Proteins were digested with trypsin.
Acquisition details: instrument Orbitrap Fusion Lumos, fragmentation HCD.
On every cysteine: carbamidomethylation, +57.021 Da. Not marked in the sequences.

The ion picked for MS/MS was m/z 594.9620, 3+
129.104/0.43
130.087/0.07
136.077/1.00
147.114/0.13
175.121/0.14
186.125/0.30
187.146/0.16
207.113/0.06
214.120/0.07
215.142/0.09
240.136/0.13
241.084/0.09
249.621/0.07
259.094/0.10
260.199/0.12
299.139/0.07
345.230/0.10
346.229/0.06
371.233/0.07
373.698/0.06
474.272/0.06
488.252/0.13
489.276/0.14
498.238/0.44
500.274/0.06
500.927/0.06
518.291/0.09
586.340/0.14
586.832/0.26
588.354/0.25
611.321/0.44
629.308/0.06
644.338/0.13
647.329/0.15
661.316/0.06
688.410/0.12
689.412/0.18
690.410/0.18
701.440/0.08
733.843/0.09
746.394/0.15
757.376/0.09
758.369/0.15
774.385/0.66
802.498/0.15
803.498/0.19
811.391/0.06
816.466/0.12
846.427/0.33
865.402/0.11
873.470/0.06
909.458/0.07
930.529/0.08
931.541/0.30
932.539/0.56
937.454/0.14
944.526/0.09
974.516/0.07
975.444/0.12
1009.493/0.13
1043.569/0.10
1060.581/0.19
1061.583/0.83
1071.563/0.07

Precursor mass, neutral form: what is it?
First m/z − 1.00728, then × 3: 1781.864 Da.

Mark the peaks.
| m/z | ion |
|---|---|
| 147.114 | y1 |
| 260.199 | y2 |
| 518.291 | y4 |
| 647.329 | y5 |
| 846.427 | y7 |
| 1009.493 | y8 |
| 498.238 | b4 |
| 249.621 | b4++ |
| 611.321 | b5 |
| 774.385 | b6 |
| 937.454 | b7 |
| 129.104 | y1-H2O |
| 130.087 | y1-NH3 |
| 371.233 | y3-H2O |
| 500.274 | y4-H2O |
| 757.376 | y6-H2O |
| 758.369 | y6-NH3 |
| 746.394 | a6 |
| 909.458 | a7 |
| 136.077 | immonium Y |

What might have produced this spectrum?
PREDIYYAQEEELK
Confidence: 0.99

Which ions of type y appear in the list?
y1, y2, y4, y5, y7 and y8.